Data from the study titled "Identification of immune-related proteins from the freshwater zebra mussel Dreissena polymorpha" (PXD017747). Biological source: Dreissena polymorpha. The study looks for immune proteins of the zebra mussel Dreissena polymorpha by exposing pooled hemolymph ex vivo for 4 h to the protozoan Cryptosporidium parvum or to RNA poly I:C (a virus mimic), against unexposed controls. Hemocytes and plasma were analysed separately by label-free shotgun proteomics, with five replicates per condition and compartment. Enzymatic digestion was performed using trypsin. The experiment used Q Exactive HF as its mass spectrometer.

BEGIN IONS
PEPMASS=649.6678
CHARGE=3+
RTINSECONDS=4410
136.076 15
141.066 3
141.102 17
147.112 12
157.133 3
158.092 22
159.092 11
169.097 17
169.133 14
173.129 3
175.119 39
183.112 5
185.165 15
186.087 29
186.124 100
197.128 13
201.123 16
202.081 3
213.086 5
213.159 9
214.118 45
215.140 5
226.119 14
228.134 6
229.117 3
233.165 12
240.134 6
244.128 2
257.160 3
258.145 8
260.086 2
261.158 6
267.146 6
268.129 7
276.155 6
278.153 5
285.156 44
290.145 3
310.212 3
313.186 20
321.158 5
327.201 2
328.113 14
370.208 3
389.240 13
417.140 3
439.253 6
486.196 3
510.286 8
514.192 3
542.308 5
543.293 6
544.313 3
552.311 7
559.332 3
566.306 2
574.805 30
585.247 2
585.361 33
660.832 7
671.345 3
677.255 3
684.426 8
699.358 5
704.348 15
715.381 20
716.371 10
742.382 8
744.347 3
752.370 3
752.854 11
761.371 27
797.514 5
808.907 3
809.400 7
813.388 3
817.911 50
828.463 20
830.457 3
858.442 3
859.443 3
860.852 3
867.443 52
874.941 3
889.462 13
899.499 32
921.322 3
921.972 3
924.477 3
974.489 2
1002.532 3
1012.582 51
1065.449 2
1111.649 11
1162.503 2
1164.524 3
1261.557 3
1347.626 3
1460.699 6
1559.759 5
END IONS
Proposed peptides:
  NVVLNSGDELFAELRDR 99%
Mass error: -2.1 ppm
Bond coverage: 10 of 16
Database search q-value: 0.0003
Source protein: Vacuolar protein sorting-associated protein 33A (DPMN_009494, A0A9D4MY64)
Position in protein: 290-306
Species: Dreissena polymorpha
Neutral mass: 1945.982 Da
Labelled peaks: y1-17 at 158.09, y1 at 175.12, int. VL-28 at 185.17, a2 at 186.12, int. NS at 202.08, int. VL at 213.16, b2 at 214.12, int. LN at 228.13, int. LF-28 at 233.17, int. SGD at 260.09, int. LF at 261.16, y2 at 290.15, b3 at 313.19, int. VLN at 327.20, y8(2+) at 510.29, y4-17 at 542.31, y4 at 559.33, y9(2+) at 574.81, y11(2+) at 660.83, y5-17 at 671.35, y12(2+) at 704.35, y6-17 at 742.38, y13-18(2+) at 752.37, y13-17(2+) at 752.85, y13(2+) at 761.37, y14-18(2+) at 808.91, y14-17(2+) at 809.40, y14(2+) at 817.91, y15-18(2+) at 858.44, y15(2+) at 867.44, y7-17 at 889.46, y8-17 at 1002.53